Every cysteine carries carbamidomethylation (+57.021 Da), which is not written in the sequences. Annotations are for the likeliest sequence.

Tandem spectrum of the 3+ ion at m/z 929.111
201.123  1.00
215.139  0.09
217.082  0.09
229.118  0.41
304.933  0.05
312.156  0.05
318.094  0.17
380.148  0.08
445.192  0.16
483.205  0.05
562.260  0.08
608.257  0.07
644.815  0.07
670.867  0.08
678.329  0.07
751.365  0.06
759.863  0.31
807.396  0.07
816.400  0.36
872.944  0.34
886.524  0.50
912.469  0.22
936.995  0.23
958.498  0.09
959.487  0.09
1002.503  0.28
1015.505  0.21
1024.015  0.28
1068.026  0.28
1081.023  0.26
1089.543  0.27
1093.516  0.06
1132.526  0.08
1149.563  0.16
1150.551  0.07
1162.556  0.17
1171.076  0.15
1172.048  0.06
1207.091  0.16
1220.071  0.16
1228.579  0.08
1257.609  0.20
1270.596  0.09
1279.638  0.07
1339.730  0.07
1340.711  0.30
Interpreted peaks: 1132.526 [y10], 644.815 [y11++ +R], 759.863 [y13++ +TE], 816.400 [y14++ +L], 872.944 [y15++ +I], 958.498 [y16++ +K[+43.0058]], 1024.015 [y17++ +M], 1089.543 [y18++ +M], 1171.076 [y19++ +Y], 1228.579 [y20++ +D], 229.118 [b2 +DL], 445.192 [b4 +TD], 608.257 [b5 +Y], 807.396 [y7-H2O], 1015.505 [y17-NH3++], 1081.023 [y18-NH3++], 1162.556 [y19-NH3++], 1220.071 [y20-NH3++], 312.156 [b3-H2O], 201.123 [a2], 215.139 [internal LT], 217.082 [internal TD], 380.148 [internal TDY]
ID: DLTDYMMK[+43.0058]ILTERGYSFTTTAER [90%]
PTMs: carbamylation on K8
Calculated monoisotopic mass: 2784.3099 Da
Bond coverage: 11 of 22
Stretches of unproven order: D1-L2, T11-E12, G14-R23

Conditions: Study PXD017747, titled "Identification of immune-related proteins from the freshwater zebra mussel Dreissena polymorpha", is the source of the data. Species sampled: Dreissena polymorpha. Digestion: trypsin. MS/MS acquired on Q Exactive HF.